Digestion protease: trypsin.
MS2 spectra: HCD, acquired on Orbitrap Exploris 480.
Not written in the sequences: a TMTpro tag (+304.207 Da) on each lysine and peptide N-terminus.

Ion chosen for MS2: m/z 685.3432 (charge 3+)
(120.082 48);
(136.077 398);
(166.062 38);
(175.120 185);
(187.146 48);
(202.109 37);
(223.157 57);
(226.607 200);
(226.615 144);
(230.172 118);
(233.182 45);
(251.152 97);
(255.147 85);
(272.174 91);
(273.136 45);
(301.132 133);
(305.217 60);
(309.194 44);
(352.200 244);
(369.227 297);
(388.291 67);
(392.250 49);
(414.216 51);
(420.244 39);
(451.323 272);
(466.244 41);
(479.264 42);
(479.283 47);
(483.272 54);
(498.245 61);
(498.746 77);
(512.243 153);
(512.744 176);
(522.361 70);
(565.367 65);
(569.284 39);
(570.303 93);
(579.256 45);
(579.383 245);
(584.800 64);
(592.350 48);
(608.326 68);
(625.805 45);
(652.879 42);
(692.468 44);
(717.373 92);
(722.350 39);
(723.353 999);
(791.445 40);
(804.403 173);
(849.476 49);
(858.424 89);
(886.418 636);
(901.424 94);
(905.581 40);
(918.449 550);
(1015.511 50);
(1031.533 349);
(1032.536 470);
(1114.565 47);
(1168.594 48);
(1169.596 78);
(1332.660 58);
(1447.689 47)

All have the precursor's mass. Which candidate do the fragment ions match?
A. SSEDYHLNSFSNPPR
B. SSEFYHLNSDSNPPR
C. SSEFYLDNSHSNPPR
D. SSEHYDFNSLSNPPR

A, that is, SSEDYHLNSFSNPPR.

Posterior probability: 0.99
Assignments:
y1	175.120
y2	272.174
y3	369.227
y4	483.272
y5	570.303
y6	717.373
y7	804.403
y8	918.449
y9	1031.533
y10	1168.594
y10²⁺	584.800
b1	392.250
b2	479.283
b3	608.326
b4	723.353
b5	886.418
b6²⁺	512.243
b8²⁺	625.805
y2-NH3	255.147
y3-NH3	352.200
y4-NH3	466.244
y8-NH3	901.424
a5	858.424
int(HL-CO)	223.157
int(HL)	251.152
int(YH-CO)	273.136
int(YH)	301.132
int(YHL)	414.216
imm F	120.082
imm Y	136.077
intact tag	305.217
b6²⁺ iso1	512.744